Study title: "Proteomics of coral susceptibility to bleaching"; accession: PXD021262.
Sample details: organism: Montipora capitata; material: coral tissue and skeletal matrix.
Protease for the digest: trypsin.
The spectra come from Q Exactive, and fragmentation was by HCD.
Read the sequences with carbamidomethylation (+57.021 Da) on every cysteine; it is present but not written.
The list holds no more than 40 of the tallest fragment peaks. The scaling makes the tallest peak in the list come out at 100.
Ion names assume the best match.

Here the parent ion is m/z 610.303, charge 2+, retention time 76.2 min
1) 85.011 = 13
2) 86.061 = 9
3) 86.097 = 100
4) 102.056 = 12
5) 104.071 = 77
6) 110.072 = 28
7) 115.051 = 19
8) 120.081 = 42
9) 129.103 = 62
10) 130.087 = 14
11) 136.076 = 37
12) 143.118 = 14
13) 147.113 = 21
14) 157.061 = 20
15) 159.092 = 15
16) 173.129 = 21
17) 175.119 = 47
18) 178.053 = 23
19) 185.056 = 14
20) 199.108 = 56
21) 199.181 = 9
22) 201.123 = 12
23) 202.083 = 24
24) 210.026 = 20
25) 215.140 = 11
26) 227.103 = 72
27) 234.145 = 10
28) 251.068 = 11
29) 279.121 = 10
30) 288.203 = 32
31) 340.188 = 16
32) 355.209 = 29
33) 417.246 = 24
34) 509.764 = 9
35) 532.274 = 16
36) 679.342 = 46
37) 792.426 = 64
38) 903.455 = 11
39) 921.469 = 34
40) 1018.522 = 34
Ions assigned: y1 (175.12), y2 (288.20), y3 (417.25), y4 (532.27), y5 (679.34), y6 (792.43), y7 (921.47), y8 (1018.52), y8^2+ (509.76), b2 (202.08), y7-H2O (903.46), b2-NH3 (185.06), PE-CO internal (199.11), PE internal (227.10), PEL internal (340.19), immonium L/I (86.10), immonium E (102.06), immonium F (120.08)
Top hit: SNPELFN[Deamidated]ELR
Assignment confidence: very high
Mods: deamidation on N7 | Theoretical neutral mass: 1218.5881 Da | Backbone bonds with an ion: 8 of 9 | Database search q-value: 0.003 | Measured neutral mass: 1218.591 Da